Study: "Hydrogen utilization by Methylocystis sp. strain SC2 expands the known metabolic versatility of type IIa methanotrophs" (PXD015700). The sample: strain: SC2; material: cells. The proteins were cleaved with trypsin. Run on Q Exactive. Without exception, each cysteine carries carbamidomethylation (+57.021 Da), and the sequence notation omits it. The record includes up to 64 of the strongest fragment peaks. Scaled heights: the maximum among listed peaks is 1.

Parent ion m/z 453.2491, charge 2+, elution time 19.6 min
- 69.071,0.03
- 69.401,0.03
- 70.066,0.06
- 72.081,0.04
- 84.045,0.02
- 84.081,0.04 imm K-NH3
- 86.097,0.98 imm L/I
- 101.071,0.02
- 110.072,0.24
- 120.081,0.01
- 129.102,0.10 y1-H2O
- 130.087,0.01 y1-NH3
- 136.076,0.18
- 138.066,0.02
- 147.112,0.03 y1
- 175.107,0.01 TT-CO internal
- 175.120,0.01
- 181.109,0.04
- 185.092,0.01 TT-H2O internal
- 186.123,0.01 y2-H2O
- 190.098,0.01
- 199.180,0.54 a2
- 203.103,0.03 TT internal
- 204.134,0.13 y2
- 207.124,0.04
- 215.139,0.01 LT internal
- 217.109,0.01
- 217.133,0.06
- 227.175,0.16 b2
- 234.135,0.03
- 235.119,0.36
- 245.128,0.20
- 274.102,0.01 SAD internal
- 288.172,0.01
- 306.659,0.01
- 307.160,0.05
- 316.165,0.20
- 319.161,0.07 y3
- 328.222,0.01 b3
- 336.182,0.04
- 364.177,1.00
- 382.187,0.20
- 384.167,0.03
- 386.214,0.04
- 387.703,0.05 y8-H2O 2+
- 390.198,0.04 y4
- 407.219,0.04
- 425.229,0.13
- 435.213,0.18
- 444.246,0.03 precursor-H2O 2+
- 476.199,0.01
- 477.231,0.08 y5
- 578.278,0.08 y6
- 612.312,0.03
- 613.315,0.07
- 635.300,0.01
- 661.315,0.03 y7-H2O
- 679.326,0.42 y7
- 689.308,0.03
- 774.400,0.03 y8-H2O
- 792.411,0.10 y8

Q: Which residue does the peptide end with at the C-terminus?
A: Lysine, written K.

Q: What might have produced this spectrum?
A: ILTTSADGK
Match confidence: 99%

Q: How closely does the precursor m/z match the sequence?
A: Taking 453.2506 as the calculated m/z, the error equals -3.2 ppm.